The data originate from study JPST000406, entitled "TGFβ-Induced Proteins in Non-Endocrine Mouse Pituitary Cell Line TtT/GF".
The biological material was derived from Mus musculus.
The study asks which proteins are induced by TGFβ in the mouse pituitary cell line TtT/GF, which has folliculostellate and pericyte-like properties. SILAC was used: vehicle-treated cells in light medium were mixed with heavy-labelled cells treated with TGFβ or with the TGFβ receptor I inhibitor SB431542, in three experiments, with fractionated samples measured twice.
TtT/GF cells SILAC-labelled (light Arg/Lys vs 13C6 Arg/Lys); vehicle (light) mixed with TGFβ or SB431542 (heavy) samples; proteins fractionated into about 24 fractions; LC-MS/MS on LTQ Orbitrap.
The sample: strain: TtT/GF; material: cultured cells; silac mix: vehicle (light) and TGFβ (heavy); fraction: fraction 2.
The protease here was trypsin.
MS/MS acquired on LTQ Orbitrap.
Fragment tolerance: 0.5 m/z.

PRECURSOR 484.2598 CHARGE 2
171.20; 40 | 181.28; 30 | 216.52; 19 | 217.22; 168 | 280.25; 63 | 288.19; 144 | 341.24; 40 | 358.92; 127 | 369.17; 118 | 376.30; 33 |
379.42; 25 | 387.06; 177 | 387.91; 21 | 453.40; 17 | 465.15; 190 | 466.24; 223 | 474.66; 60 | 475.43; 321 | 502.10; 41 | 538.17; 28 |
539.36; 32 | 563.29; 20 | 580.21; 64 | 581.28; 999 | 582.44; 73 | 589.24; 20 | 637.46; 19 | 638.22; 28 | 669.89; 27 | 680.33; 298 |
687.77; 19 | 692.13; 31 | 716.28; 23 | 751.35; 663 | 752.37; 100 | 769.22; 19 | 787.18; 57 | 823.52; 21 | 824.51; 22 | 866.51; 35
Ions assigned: 280.25 -> y2 +VR(+6.02), 379.42 -> y3 +V, 466.24 -> y4 +S, 581.28 -> y5 +D, 680.33 -> y6 +V, 751.35 -> y7 +A, 376.30 -> y7²⁺, 866.51 -> y8 +D, 217.22 -> b2 +TD, 288.19 -> b3 +A, 387.06 -> b4 +V, 502.10 -> b5 +D, 589.24 -> b6 +S, 787.18 -> b8 +VV, 563.29 -> y5-H2O, 369.17 -> b4-H2O, 769.22 -> b8-H2O, 475.43 -> prec-H2O²⁺, 387.91 -> b4 M+1, 582.44 -> y5 M+1, 752.37 -> y7 M+1
Rank 1: TDAVDSVVR(+6.02) (prob. 0.99)
PTMs: a heavy SILAC label on R9
Molecular formula: C33[13C]6H68N12O16
Backbone bonds with an ion: 8 of 8
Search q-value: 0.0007
From protein: Staphylococcal nuclease domain-containing protein 1 (Snd1, Q78PY7)
Location: 811-819
Organism: Mus musculus
Stretches of unproven order: none